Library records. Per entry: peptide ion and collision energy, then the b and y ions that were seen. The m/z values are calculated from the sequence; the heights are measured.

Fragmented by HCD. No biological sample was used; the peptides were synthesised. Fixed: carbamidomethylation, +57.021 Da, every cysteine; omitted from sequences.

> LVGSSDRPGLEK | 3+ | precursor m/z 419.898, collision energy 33
523.267; 100 "y10^2"
147.113; 27 "y1"
572.801; 23 "y11^2"
494.757; 15 "y9^2"
213.160; 12 "b2"
901.474; 11 "y8"
451.241; 10 "y8^2"
543.314; 8 "y5"
1045.527; 7 "y10"
276.155; 7 "y2"
350.211; 5 "y6^2"
988.506; 4 "y9"
814.442; 4 "y7"
699.415; 3 "y6"

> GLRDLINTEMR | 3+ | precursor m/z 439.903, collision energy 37
442.241; 100 "b4"
555.325; 82 "b5"
306.159; 60 "y2"
650.293; 54 "y5"
175.119; 29 "y1"
536.250; 28 "y4"
435.202; 18 "y3"
668.409; 15 "b6"
327.214; 7 "b3"
782.452; 7 "b7"
221.624; 4 "b4^2"
171.113; 3 "b2"
278.166; 3 "b5^2"
763.377; 1 "y6"
574.298; 1 "y9^2"
268.628; 1 "y4^2"

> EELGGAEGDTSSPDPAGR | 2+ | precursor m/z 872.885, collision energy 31
400.230; 100 "y4"
1059.470; 39 "y11"
259.092; 34 "b2"
612.310; 30 "y6"
1188.513; 27 "y12"
887.422; 22 "y9"
1373.593; 21 "y15"
699.342; 21 "y7"
786.374; 16 "y8"
1316.571; 12 "y14"
1002.449; 11 "y10"
232.140; 10 "y2"
1259.550; 8 "y13"
743.842; 6 "y16^2"
557.257; 6 "b6"
686.299; 4 "b7"
175.119; 4 "y1"
1486.677; 4 "y16"
372.177; 4 "b3"
515.257; 3 "y5"
429.198; 3 "b4"
486.219; 2 "b5"

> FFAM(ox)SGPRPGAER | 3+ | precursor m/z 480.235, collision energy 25
572.780; 100 "y11^2"
646.314; 31 "y12^2"
537.261; 10 "y10^2"
295.144; 10 "b2"
463.744; 6 "y9^2"
420.228; 3 "y8^2"
366.181; 2 "b3"
175.119; 1 "y1"
391.717; 1 "y7^2"
529.273; 1 "y5"
513.217; 1 "b4"

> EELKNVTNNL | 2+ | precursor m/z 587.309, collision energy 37
259.092; 100 "b2"
246.145; 46 "y2"
614.314; 41 "b5"
713.383; 36 "b6"
132.102; 35 "y1"
372.177; 20 "b3"
802.442; 15 "y7"
500.271; 11 "b4"
814.430; 11 "b7"
928.473; 9 "b8"
360.188; 8 "y3"
461.235; 4 "y4"

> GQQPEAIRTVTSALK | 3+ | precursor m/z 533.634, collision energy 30
643.377; 100 "y12^2"
707.407; 29 "y13^2"
186.087; 20 "b2"
530.330; 7 "y10^2"
147.113; 6 "y1"
314.146; 5 "b3"
594.851; 3 "y11^2"
260.197; 3 "y2"
494.811; 3 "y9^2"
519.314; 2 "y5"
438.269; 2 "y8^2"
1188.695; 1 "y11"
1059.652; 1 "y10"

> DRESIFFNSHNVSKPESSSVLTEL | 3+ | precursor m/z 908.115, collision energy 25
1181.077; 100 "b21^2"
1124.535; 80 "b20^2"
831.405; 58 "b14^2"
362.192; 47 "y3"
723.842; 43 "b12^2"
674.307; 36 "b11^2"
1231.601; 28 "b22^2"
1075.001; 19 "b19^2"
261.145; 18 "y2"
617.286; 15 "b10^2"
944.453; 14 "b16^2"
475.276; 13 "y4"
1031.485; 10 "b18^2"
987.969; 10 "b17^2"
987.992; 10 "y18^2"
748.362; 10 "b6"
1096.506; 10 "b9"
1276.663; 7 "y12"
601.294; 5 "b5"

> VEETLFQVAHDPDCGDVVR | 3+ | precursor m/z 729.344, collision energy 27
979.457; 100 "y17^2"
807.870; 93 "y14^2"
229.118; 85 "b2"
914.936; 53 "y16^2"
864.412; 39 "y15^2"
917.415; 37 "y8"
1043.979; 28 "y18^2"
734.336; 25 "y13^2"
670.307; 21 "y12^2"
358.161; 18 "b3"
620.772; 16 "y11^2"
459.209; 15 "b4"
459.211; 15 "y8^2"
705.335; 15 "y6"
585.254; 14 "y10^2"
1032.442; 13 "y9"
1169.500; 12 "y10"
1240.537; 10 "y11"
373.256; 8 "y3"
572.293; 7 "b5"
175.119; 5 "y1"
545.304; 4 "y5"
1339.606; 3 "y12"
820.362; 3 "y7"
488.283; 2 "y4"
274.187; 2 "y2"
946.488; 2 "b8"
719.361; 2 "b6"
516.724; 1 "y9^2"
847.420; 1 "b7"
1467.665; 1 "y13"
1269.611; 1 "b11"
353.171; 1 "y6^2"

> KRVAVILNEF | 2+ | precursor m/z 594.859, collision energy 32
667.461; 100 "b6"
780.545; 83 "b7"
894.588; 74 "b8"
554.377; 45 "b5"
166.086; 29 "y1"
512.319; 27 "b9^2"
1023.631; 21 "b9"
447.798; 20 "b8^2"
334.234; 13 "b6^2"
390.776; 11 "b7^2"
409.172; 10 "y3"
295.129; 9 "y2"
455.309; 9 "b4"
285.203; 5 "b2"
522.256; 3 "y4"
384.272; 2 "b3"
277.692; 2 "b5^2"
1060.615; 1 "y9"
635.340; 1 "y5"

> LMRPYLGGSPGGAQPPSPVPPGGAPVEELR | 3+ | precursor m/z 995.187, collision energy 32
561.301; 100 "y11^2"
1121.576; 91 "b24^2"
1121.595; 91 "y11"
799.930; 71 "y16^2"
1385.699; 63 "b14"
1024.542; 24 "y10"
1317.716; 21 "y13"
512.775; 17 "y10^2"
975.508; 17 "b9"
927.489; 15 "y9"
1501.801; 14 "y15"
742.409; 14 "y6"
1257.641; 13 "b13"
288.203; 9 "y2"
1598.854; 9 "y16"
175.119; 7 "y1"
1404.748; 7 "y14"
888.476; 5 "b8"
1862.958; 5 "b19"
401.233; 5 "b3"
693.353; 5 "b14^2"
870.468; 4 "y8"
417.246; 4 "y3"
931.983; 4 "b19^2"
774.433; 3 "b6"
741.880; 3 "b15^2"
1220.663; 3 "y12"